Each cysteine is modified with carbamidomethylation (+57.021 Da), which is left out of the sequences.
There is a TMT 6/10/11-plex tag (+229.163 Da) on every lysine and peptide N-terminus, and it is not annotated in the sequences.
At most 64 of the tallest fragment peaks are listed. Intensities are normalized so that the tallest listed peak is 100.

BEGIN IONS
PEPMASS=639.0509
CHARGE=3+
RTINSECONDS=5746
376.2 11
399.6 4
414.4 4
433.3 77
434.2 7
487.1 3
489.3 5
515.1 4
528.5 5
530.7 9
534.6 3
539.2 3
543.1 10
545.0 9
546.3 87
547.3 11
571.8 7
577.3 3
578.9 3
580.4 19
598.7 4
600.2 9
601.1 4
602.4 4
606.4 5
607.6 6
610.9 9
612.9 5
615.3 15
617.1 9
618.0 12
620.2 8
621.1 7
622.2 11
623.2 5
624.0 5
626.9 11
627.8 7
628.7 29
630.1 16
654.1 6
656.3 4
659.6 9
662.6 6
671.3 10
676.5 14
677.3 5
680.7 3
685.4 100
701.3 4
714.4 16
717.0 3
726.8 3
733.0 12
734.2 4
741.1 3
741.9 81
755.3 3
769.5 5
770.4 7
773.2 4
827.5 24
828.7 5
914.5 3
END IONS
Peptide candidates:
1. NTAVVISNNGGIIGK: 99%
Modifications: only the fixed ones
Calculated mass: 1914.1304 Da
Explained intensity: 63%
Cleavages seen: 9 of 14
Species: Paratrimastix pyriformis
Residues the ladder does not order: N1-V4, N8-G10
Labelled peaks:
| m/z | ion |
|---|---|
| 376.2 | y1 |
| 433.3 | y2 |
| 546.3 | y3 |
| 545.0 | y9++ |
| 615.3 | b4 |
| 714.4 | b5 |
| 827.5 | b6 |
| 914.5 | b7 |
| 600.2 | b10++ |
| 628.7 | b11++ |
| 685.4 | b12++ |
| 741.9 | b13++ |
| 676.5 | b12-H2O++ |
| 733.0 | b13-H2O++ |
| 434.2 | y2 iso1 |
| 547.3 | y3 iso1 |

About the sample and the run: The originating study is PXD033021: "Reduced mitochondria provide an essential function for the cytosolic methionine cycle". The sample was taken from Paratrimastix pyriformis. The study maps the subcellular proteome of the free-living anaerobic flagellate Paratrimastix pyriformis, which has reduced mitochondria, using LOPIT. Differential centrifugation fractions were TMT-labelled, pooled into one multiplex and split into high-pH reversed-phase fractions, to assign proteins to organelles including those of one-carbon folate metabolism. Sample details: material: cells; tmt channels: differential centrifugation subcellular fractions (LOPIT). Proteolytic enzyme: trypsin. Run on Orbitrap Fusion, fragmented with CID. MS2 resolution: low (0.5 m/z tolerance).